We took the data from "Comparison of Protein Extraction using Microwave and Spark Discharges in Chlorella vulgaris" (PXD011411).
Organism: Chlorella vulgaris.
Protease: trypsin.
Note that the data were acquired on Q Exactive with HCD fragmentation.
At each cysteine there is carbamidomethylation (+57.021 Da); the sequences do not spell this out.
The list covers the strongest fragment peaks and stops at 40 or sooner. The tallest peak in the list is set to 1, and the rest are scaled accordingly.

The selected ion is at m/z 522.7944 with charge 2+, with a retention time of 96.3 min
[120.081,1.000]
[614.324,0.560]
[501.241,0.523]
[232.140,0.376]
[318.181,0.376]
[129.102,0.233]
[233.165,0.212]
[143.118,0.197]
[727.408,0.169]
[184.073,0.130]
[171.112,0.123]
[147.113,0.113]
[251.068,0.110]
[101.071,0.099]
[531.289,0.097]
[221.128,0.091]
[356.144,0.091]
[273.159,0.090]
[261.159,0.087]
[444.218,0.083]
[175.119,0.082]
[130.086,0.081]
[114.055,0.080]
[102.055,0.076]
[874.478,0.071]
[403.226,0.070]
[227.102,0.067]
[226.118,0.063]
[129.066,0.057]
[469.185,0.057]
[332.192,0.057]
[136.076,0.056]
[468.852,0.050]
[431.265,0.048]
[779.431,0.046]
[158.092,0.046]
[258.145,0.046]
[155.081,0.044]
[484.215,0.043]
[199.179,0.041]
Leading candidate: GLFIIGPDGR 0.99
Calculated mass: 1043.5764 Da
Explained intensity: 68%
Protein match: Peroxiredoxin (D9Q98_007328, A0A9D4YVN6)
Precursor neutral mass: 1043.574 Da
Order not fixed by the main ion series: G1-L2, P7-D8
Explained peaks: 120.081 -> Imm-F; 614.324 -> y6; 501.241 -> y5; 232.140 -> y2; 318.181 -> b3; 233.165 -> internal LF-CO; 143.118 -> a2; 727.408 -> y7; 171.112 -> b2; 261.159 -> internal LF; 444.218 -> y4; 175.119 -> y1; 874.478 -> y8; 431.265 -> b4; 158.092 -> y1-NH3; 155.081 -> internal GP; 484.215 -> y5-NH3